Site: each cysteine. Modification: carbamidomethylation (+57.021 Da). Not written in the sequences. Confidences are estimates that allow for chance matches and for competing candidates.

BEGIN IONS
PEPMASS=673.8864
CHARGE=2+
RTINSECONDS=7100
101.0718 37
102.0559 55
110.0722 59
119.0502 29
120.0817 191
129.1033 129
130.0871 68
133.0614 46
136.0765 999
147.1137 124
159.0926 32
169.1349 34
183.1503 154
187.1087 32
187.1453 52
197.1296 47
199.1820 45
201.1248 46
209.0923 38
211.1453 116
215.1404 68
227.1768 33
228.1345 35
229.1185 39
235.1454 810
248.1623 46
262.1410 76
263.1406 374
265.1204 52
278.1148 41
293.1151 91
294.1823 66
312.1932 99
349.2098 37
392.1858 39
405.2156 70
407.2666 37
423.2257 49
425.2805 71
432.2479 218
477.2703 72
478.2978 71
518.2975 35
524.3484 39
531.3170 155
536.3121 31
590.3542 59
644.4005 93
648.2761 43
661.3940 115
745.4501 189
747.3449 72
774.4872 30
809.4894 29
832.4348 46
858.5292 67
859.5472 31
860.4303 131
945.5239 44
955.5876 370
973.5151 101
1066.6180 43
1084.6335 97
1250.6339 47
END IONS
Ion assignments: y1 147.1137, y2 262.1410, y4 432.2479, y5 531.3170, y6 644.4005, y7 745.4501, y8 858.5292, y9 955.5876, y9++ 478.2978, y10 1084.6335, b2 263.1406, b3 392.1858, y1-H2O 129.1033, y1-NH3 130.0871, y10-H2O 1066.6180, a2 235.1454, int. PL-CO 183.1503, int. LT-CO 187.1453, int. LT-H2O 197.1296, int. LD-CO 201.1248, int. PL 211.1453, int. LT 215.1404, int. LD 229.1185, int. YE-CO 265.1204, int. YE 293.1151, int. PLT-H2O 294.1823, int. PLT 312.1932, int. PLTL 425.2805, int. PLTLV 524.3484, immonium E 102.0559, immonium Y 136.0765
Peptide: VYEPLTLVGLDK
Estimated probability: 0.99
Modified residues: none | Elemental formula: C63H103N13O19 | Monoisotopic mass: 1345.7493 Da | Precursor error: +6.6 ppm | Matched intensity: 73% | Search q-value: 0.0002 | Source protein: Small ribosomal subunit protein uS9 (RPS16A, A0A1D8PCW6) | Position in protein: 47-58 | Taxon: Candida albicans | Order not shown by the fragments: V1-Y2, G9-L10

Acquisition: Sample source (organism): Candida albicans. Isolated mitochondria; filter-aided sample preparation with trypsin digestion on 30 kDa spin filters; LC-MS/MS on an LTQ Orbitrap Elite. Sample details: material: isolated mitochondria; extract: FASP trypsin digest. Digestion of the proteins employed trypsin. Fragmentation: HCD; instrument: LTQ Orbitrap Elite.